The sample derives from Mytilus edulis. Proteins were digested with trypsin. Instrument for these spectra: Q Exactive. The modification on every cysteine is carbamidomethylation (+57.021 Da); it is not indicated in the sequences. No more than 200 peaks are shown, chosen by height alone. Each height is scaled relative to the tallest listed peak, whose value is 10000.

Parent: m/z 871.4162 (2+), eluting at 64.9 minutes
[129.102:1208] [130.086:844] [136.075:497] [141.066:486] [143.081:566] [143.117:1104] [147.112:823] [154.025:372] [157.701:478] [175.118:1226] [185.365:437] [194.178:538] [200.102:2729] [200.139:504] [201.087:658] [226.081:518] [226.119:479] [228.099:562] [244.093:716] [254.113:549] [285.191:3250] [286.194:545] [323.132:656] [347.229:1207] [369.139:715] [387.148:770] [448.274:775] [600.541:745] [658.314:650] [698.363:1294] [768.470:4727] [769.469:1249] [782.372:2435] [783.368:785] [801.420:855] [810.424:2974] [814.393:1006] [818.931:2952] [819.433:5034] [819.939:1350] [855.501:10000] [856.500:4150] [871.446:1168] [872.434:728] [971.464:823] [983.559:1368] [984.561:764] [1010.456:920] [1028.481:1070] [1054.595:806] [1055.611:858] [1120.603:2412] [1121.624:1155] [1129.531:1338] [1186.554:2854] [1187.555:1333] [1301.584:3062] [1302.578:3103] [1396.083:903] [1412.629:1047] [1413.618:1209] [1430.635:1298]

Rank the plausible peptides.
AAGIQDGTGGTDSYTSLK
ID confidence: high, 99%

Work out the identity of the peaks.
129.102: y1-H2O
130.086: y1-NH3
136.075: imm(Y)
143.081: b2
147.112: y1
200.102: b3
347.229: y3
448.274: y4
698.363: y6
971.464: y9
1028.481: y10
1129.531: y11
1186.554: y12
1187.555: y12+i
1301.584: y13
1302.578: y13+i

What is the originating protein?
Transporter svop-1,Synaptic vesicle 2-related protein (MEDL_49863, A0A8S3U0P3), residues 35 to 52.

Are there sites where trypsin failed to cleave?
No.